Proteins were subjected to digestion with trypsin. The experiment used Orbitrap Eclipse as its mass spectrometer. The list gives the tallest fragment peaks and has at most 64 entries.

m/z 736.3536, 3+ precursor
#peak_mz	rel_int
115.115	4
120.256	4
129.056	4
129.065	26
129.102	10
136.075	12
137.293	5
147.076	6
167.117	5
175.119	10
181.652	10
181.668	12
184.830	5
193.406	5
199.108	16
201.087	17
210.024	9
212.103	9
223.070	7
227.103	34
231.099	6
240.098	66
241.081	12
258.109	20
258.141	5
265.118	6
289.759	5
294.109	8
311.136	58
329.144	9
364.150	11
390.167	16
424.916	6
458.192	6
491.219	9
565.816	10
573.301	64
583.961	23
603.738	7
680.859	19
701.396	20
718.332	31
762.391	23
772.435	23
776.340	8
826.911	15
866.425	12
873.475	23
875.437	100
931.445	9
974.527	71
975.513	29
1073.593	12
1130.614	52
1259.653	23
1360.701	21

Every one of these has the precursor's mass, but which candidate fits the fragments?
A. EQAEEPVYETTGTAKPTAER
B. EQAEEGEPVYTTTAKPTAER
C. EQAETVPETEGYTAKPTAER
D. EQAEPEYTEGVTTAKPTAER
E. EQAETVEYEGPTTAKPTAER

D - EQAEPEYTEGVTTAKPTAER.

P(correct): 99%
Fragment assignments: imm Y = 136.075 | y1 = 175.119 | int(PT) = 199.108 | int(AE) = 201.087 | int(EP) = 227.103 | int(TE) = 231.099 | b2-18 = 240.098 | b2-17 = 241.081 | b2 = 258.109 | int(YT) = 265.118 | b3-18 = 311.136 | b3 = 329.144 | int(PEY) = 390.167 | b4 = 458.192 | y11(2+) = 565.816 | y5 = 573.301 | y13(2+) = 680.859 | y6 = 701.396 | y14(2+) = 762.391 | y7 = 772.435 | y15(2+) = 826.911 | y16-18(2+) = 866.425 | y8 = 873.475 | y16(2+) = 875.437 | y17-17(2+) = 931.445 | y9 = 974.527 | y10 = 1073.593 | y11 = 1130.614 | y12 = 1259.653 | y13 = 1360.701